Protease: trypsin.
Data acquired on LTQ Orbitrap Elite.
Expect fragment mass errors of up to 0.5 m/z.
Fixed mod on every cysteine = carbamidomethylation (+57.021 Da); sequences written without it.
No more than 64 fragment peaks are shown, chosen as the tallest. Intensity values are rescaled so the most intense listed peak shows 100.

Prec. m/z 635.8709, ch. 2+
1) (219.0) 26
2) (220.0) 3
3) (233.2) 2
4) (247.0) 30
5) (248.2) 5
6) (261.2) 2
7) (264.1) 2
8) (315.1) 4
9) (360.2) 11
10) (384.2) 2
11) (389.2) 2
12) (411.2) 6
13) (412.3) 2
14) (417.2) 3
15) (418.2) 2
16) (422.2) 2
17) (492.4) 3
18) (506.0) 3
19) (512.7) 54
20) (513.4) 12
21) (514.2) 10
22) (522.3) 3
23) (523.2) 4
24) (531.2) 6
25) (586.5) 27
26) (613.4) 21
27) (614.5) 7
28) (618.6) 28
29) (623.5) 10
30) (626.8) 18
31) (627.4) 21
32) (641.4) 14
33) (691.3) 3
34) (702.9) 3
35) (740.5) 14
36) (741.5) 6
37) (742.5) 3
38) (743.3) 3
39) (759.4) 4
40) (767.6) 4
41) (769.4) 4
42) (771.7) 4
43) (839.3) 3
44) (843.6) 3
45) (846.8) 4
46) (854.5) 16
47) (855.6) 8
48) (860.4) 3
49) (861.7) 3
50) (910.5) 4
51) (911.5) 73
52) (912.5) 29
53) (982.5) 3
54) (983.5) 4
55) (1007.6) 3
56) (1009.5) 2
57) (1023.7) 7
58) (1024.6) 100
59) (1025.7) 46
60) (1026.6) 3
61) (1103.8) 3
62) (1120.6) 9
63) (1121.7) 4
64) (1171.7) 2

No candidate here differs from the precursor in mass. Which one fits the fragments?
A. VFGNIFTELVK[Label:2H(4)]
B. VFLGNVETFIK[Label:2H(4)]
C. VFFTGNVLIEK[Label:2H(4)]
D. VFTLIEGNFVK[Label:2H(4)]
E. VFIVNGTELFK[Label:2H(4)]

Result: B, VFLGNVETFIK[Label:2H(4)]. b and y ions matched in the spectrum: 10 for A, 18 for B, 9 for C, 6 for D and 11 for E.

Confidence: 0.99
Peaks accounted for:
* 264.1 = y2
* 411.2 = y3
* 641.4 = y5
* 740.5 = y6
* 854.5 = y7
* 911.5 = y8
* 1024.6 = y9
* 512.7 = y9^2+
* 1171.7 = y10
* 586.5 = y10^2+
* 247.0 = b2
* 360.2 = b3
* 417.2 = b4
* 531.2 = b5
* 759.4 = b7
* 860.4 = b8
* 1120.6 = b10
* 613.4 = b6-NH3
* 219.0 = a2
* 389.2 = a4
* 626.8 = parent-H2O^2+
* 412.3 = y3 M+1
* 614.5 = b6-NH3 M+1
* 855.6 = y7 M+1
* 912.5 = y8 M+1
* 1025.7 = y9 M+1
* 1121.7 = b10 M+1